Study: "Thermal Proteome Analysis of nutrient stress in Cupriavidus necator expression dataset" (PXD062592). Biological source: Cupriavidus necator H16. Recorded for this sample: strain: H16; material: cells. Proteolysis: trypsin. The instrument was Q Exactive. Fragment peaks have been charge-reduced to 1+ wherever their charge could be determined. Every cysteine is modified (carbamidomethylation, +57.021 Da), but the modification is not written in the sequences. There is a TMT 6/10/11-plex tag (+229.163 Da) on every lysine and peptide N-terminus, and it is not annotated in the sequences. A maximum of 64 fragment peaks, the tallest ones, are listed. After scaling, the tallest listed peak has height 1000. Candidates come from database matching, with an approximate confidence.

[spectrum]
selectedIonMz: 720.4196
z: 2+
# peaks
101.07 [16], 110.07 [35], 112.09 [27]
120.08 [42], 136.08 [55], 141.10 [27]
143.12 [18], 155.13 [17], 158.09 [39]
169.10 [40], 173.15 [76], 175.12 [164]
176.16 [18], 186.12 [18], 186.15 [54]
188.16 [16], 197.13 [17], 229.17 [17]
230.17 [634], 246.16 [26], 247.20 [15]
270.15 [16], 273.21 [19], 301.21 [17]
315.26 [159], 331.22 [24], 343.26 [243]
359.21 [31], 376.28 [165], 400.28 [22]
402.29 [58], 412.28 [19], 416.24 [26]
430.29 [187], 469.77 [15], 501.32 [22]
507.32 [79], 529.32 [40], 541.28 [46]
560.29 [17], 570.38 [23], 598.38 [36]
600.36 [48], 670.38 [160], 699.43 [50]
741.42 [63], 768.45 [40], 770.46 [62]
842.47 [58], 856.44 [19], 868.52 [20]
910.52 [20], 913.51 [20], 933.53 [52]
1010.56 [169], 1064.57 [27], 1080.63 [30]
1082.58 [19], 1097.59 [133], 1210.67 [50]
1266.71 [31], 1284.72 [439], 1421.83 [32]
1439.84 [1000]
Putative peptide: LSPATAYMK (confidence 0.99)
Theoretical neutral mass: 1438.8260 Da | Organism: Cupriavidus necator | Order not fixed by the main ion series: none
Assignments:
immonium Y 136.08
cleaved tag 230.17
int. PAT 270.15
a1 315.26
b1 343.26
y1 376.28
a2 402.29
b2-18 412.28
b2 430.29
y2 507.32
a4 570.38
b4 598.38
y3 670.38
b5 699.43
y4 741.42
b6 770.46
y5 842.47
y6 913.51
b7 933.53
y7 1010.56
b8 1064.57
y8 1097.59
precursor 1439.84